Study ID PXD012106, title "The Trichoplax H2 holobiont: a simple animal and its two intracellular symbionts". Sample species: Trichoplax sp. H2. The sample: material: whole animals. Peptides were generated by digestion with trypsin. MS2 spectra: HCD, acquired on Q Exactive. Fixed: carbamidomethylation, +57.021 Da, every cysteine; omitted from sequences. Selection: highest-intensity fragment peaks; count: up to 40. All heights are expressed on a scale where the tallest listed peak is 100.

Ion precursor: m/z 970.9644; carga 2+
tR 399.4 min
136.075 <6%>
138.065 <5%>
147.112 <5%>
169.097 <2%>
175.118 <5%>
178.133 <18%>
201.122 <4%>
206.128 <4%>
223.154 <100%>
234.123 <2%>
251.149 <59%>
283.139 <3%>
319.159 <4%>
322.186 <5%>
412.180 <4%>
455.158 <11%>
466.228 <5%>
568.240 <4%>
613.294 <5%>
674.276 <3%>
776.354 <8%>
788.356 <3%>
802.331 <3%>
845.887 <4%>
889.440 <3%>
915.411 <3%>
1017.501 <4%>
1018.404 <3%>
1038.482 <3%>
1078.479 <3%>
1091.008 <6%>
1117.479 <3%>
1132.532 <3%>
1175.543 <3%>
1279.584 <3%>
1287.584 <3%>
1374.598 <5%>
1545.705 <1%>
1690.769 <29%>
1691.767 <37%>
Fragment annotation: 147.112 [y1], 319.159 [y3], 466.228 [y4], 613.294 [y5], 776.354 [y6], 889.440 [y7], 1017.501 [y8], 1132.532 [y9], 1279.584 [y10], 1690.769 [y14], 845.887 [y14++], 251.149 [b2], 788.356 [y13-H2O++], 223.154 [a2], 169.097 [int. PA], 283.139 [int. PAN], 412.180 [int. PANE], 674.276 [int. PANEFD], 136.075 [imm. Y], 1691.767 [y14 13C]
Best hit: HIPANEFDQIYFFGDK (confidence 99%)
Mods: none | Chemical formula: C92H125N21O26 | Theoretical neutral mass: 1939.9105 Da | Cleavages seen: 10 of 15 | Source protein: Phosphomannomutase (TRIADDRAFT_52968, B3RMY2) | Location: 194-209